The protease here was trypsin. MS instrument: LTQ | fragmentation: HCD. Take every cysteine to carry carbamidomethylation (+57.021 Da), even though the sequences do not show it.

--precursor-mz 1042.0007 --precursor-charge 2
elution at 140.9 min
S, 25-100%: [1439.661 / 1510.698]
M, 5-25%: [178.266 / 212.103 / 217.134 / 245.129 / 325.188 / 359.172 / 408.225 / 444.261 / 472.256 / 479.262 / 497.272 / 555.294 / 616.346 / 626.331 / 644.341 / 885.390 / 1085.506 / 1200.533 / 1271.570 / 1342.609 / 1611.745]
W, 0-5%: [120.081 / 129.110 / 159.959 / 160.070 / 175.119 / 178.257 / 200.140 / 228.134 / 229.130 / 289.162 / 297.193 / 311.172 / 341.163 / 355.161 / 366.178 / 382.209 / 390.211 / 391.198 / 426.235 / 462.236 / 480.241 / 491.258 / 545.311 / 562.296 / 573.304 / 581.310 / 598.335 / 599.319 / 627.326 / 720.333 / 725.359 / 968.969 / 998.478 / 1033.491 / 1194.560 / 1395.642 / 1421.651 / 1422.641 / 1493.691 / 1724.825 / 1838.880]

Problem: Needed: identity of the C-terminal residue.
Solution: Arginine [R].

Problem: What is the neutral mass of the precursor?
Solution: Neutral mass: 2081.987 Da; formula: (m/z − 1.00728) × 2.

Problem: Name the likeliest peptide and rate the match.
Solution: FPNLTAPAADSICYATTNR, probability 99%

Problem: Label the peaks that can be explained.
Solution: Imm-F (120.081) | y_1 (175.119) | internal-NL-CO (200.140) | internal-PN (212.103) | a_2 (217.134) | internal-NL (228.134) | b_2 (245.129) | y_2 (289.162) | internal-APAA (311.172) | internal-PNL (325.188) | b_3-H2O (341.163) | internal-PAAD (355.161) | b_3 (359.172) | y_3 (390.211) | internal-PNLT (426.235) | a_4 (444.261) | b_4 (472.256) | y_4 (491.258) | internal-PNLTA (497.272) | a_5 (545.311) | b_5-H2O (555.294) | y_5 (562.296) | b_5 (573.304) | a_6 (616.346) | b_6-H2O (626.331) | b_6 (644.341) | y_13++ (720.333) | y_6 (725.359) | y_7 (885.390) | prec-NH3++ (1033.491) | y_10 (1200.533) | y_11 (1271.570) | y_12 (1342.609) | y_13-H2O (1421.651) | y_13-NH3 (1422.641) | y_13 (1439.661) | y_14 (1510.698) | y_15 (1611.745) | y_16 (1724.825) | y_17 (1838.880)